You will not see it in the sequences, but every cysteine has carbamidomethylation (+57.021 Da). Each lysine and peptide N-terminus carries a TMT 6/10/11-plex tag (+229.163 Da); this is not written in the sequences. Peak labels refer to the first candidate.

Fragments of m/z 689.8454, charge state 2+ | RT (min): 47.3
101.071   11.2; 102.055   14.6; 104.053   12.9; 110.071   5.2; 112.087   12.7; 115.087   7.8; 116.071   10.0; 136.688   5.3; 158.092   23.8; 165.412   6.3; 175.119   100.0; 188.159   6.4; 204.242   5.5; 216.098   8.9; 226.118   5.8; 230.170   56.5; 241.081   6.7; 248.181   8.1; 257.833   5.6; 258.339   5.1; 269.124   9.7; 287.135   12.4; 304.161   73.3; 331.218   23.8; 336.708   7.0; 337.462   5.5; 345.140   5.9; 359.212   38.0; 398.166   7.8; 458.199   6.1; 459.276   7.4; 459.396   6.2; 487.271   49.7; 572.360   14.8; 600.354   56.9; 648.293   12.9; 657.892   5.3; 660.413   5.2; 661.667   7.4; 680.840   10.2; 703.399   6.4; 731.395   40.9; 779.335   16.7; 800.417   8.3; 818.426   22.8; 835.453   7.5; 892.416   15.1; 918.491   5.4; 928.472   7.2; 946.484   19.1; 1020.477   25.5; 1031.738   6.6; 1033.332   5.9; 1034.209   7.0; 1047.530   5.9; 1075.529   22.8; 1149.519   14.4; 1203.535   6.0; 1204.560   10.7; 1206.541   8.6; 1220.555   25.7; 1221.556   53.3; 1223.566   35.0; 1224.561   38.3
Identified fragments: [(175.12, "y1"), (304.16, "y2"), (648.29, "y5"), (779.34, "y6"), (892.42, "y7"), (1020.48, "y8"), (359.21, "b1"), (487.27, "b2"), (600.35, "b3"), (731.40, "b4"), (818.43, "b5"), (946.48, "b6"), (1075.53, "b7"), (1204.56, "b8"), (158.09, "y1-NH3"), (287.14, "y2-NH3"), (800.42, "b5-H2O"), (928.47, "b6-H2O"), (331.22, "a1"), (459.28, "a2"), (572.36, "a3"), (703.40, "a4"), (918.49, "a6"), (1047.53, "a7"), (680.84, "precursor-H2O^2"), (216.10, "SQ internal"), (345.14, "SQE internal"), (101.07, "immonium Q"), (102.06, "immonium E"), (104.05, "immonium M"), (112.09, "immonium R-NH3"), (230.17, "intact tag")]
Putative peptide: EQLMSQEER
Assignment confidence: 99%
Modifications: only the fixed ones; Precursor mass error: +0.1 ppm; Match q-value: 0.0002; Protein's organism: Mus musculus; Observed mass: 1377.676 Da; Stretches of unproven order: none

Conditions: Sample origin: Mus musculus. Conditions of this sample: material: primary lung fibroblasts; tmt channels: control, hypoosmotic, hyperosmotic, low temperature, high temperature (duplicates) mixed in one run. Digestion enzyme: trypsin. The instrument was Q Exactive, and the fragmentation method was HCD.